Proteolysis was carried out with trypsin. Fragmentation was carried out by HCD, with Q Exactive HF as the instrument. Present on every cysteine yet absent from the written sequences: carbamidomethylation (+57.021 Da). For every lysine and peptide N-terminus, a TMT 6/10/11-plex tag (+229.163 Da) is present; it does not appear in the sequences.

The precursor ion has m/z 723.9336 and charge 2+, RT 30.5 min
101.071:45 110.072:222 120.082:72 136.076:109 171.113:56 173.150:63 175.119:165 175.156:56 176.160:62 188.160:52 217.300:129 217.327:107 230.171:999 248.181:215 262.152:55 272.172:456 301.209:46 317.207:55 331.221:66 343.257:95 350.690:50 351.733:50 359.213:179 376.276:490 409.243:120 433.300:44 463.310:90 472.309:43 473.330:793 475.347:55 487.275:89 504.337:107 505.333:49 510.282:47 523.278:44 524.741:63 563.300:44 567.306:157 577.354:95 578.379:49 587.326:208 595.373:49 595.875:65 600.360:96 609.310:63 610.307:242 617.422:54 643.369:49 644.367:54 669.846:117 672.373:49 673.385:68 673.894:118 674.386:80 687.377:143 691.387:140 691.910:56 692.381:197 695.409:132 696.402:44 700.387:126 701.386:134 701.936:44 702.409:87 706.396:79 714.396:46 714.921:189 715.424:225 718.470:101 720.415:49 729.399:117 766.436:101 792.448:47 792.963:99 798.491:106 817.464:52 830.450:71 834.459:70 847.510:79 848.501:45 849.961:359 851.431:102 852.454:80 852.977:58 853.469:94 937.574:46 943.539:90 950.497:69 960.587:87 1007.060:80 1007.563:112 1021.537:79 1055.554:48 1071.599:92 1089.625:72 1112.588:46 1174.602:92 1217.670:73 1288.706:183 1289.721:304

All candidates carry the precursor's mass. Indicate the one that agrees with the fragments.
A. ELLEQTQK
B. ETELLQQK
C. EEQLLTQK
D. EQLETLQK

Answer: D
How many b and y ions match? 5 for A, 5 for B, 7 for C and 13 for D.

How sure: 0.99
Interpreted peaks: 230.171 -> intact tag, 376.276 -> y1, 715.424 -> prec-17^2, 714.921 -> prec-18^2, 359.213 -> b1, 729.399 -> b4, 504.337 -> y2, 718.470 -> y4, 600.360 -> b3, 1071.599 -> b7, 943.539 -> b6, 487.275 -> b2, 960.587 -> y6, 847.510 -> y5, 830.450 -> b5, 331.221 -> a1, 617.422 -> y3, 101.071 -> imm. Q